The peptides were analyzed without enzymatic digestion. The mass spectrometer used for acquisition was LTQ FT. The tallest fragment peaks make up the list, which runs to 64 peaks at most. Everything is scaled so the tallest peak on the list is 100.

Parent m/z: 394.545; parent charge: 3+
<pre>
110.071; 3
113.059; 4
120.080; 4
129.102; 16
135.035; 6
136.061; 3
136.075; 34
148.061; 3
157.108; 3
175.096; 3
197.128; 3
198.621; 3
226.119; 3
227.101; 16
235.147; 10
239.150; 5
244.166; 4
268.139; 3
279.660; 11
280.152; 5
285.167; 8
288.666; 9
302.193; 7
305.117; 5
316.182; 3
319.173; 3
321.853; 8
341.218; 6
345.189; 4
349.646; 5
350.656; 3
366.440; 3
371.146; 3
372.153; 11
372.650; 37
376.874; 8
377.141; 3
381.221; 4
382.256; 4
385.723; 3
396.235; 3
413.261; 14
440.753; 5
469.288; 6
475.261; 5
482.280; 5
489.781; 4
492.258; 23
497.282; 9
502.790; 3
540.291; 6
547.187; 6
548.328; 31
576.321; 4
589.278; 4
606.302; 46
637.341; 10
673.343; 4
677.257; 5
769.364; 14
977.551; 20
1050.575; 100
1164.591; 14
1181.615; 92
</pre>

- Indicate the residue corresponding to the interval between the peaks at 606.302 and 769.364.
  The gap equals 163.062 and corresponds to tyrosine (Y), which has a residue mass of 163.063.

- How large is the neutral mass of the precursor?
  Result 1180.613 Da; calc: (m/z − 1.00728) × 3.

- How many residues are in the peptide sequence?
  9 residues in total.

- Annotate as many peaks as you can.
  136.075 (imm. Y), 198.621 (b3-NH3^2+), 268.139 (b2-NH3), 279.660 (b4-H2O^2+), 280.152 (b4-NH3^2+), 285.167 (b2), 288.666 (b4^2+), 396.235 (b3-NH3), 413.261 (b3), 492.258 (y4), 548.328 (a4), 576.321 (b4), 589.278 (y5-NH3), 606.302 (y5), 673.343 (b5-NH3), 769.364 (y6), 1181.615 (prec)

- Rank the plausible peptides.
  RQKYNVRSM
Reliability: 0.99